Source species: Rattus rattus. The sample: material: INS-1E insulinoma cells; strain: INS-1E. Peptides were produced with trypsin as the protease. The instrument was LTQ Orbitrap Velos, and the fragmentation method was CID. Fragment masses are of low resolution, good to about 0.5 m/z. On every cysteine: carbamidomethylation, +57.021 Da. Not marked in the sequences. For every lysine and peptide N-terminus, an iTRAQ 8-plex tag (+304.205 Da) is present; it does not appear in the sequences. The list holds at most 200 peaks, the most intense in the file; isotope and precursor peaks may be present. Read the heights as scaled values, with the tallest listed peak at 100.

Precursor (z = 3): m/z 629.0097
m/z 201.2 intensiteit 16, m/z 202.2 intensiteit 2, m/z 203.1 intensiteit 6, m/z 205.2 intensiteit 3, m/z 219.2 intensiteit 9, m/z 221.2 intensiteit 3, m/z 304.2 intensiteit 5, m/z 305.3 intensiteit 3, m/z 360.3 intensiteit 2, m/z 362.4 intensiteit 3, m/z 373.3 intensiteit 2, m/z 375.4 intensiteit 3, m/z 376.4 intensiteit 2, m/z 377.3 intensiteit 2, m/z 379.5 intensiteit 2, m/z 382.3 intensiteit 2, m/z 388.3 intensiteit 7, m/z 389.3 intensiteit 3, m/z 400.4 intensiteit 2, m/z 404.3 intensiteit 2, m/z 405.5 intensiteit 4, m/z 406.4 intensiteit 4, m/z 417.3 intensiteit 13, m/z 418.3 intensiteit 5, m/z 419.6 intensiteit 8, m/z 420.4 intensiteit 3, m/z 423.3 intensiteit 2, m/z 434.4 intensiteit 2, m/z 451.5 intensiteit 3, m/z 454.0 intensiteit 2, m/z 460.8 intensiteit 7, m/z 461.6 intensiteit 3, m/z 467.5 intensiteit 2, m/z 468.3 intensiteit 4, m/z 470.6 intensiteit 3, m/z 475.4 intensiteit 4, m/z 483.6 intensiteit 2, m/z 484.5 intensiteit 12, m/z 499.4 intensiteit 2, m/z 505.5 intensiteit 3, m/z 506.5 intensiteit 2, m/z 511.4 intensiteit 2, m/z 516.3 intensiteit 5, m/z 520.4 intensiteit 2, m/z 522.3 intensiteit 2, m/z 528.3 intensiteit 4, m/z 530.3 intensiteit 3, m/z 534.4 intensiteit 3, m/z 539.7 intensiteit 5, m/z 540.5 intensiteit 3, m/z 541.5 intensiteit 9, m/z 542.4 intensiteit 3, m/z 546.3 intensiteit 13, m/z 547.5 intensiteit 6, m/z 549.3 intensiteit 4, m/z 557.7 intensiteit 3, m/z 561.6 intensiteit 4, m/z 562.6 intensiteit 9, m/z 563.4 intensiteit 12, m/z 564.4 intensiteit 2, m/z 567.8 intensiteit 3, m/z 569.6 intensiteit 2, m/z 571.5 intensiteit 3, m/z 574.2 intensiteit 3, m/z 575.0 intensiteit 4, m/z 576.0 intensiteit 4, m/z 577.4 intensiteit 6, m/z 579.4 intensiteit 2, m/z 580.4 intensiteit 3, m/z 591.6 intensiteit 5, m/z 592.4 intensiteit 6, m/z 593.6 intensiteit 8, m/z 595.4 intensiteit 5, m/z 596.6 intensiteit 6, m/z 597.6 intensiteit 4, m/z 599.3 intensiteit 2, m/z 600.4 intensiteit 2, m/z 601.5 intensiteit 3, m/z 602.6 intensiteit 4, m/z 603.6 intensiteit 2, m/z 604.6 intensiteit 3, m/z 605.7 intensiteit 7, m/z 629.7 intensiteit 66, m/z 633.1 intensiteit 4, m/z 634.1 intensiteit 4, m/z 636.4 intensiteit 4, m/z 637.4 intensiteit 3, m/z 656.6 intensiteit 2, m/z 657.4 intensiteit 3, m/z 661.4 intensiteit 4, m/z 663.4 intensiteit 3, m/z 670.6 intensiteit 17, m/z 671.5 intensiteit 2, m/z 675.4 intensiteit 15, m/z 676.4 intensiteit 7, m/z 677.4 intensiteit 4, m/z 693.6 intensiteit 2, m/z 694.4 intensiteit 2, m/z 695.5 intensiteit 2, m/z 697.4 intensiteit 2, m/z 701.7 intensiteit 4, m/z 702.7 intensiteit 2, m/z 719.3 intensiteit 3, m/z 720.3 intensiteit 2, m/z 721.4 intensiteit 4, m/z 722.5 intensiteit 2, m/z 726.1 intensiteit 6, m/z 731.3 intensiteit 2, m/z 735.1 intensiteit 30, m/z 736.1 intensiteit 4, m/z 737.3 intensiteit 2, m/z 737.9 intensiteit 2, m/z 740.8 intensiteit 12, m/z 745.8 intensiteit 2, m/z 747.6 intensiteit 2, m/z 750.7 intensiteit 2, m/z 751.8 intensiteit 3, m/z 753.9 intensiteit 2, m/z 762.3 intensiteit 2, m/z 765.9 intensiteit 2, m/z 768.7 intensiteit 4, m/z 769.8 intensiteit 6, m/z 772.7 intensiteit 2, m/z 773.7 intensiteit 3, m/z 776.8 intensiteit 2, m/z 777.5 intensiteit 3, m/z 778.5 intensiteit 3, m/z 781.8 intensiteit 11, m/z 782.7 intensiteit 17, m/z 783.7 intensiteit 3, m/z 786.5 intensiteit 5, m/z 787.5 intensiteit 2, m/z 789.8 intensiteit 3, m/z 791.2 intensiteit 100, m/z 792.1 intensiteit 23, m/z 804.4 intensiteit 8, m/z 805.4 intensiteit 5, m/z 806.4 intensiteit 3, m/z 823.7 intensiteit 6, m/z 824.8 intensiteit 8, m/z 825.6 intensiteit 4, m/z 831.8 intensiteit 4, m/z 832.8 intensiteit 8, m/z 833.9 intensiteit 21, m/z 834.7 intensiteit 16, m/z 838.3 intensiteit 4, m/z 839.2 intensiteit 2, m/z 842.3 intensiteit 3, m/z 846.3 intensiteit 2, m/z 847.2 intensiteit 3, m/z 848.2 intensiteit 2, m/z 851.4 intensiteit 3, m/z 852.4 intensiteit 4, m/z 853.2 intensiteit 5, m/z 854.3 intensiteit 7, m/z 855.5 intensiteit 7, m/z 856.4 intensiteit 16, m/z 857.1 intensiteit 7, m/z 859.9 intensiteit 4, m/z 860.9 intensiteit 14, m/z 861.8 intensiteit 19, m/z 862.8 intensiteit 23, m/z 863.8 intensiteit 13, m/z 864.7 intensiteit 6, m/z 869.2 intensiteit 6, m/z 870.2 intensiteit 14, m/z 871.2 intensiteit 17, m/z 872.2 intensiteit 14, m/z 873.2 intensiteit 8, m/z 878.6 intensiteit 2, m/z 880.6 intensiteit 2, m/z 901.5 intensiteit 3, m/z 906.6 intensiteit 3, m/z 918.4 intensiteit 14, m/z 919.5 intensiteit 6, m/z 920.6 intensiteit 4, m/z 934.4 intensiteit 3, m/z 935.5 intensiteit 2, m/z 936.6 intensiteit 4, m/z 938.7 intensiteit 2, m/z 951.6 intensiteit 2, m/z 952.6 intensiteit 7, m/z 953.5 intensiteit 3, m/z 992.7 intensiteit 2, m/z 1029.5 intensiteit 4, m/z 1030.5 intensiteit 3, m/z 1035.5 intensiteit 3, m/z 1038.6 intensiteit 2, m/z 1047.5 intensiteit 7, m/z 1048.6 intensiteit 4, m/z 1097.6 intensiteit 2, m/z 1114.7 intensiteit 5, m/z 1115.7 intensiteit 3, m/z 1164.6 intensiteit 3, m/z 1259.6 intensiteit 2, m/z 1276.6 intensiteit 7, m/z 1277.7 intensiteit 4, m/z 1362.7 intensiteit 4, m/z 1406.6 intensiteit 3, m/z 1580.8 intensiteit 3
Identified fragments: y(2) (304.2), y(3) (417.3), y(3) 13C (418.3), b(3)^2 (484.5), b(4)^2 (541.5), y(4) (546.3), y(4) 13C (547.5), b(6)^2 (670.6), y(5) (675.4), y(5) 13C (676.4), b(7)^2 (735.1), y(9)^2 (740.8), b(8)-H2O^2 (782.7), b(8)^2 (791.2), y(6) (804.4), y(6) 13C (805.4), b(9)^2 (856.4), y(7) (918.4), y(7) 13C (919.5), y(8) (1047.5), y(8) 13C (1048.6)
Potential peptides:
  TKENEEELER (confidence 0.99)
Mods: only the fixed ones
Calculated monoisotopic mass: 1884.0050 Da
Precursor error: +1.2 ppm
Explained intensity: 27%
Cleavages seen: 9 of 9
Order not shown by the fragments: none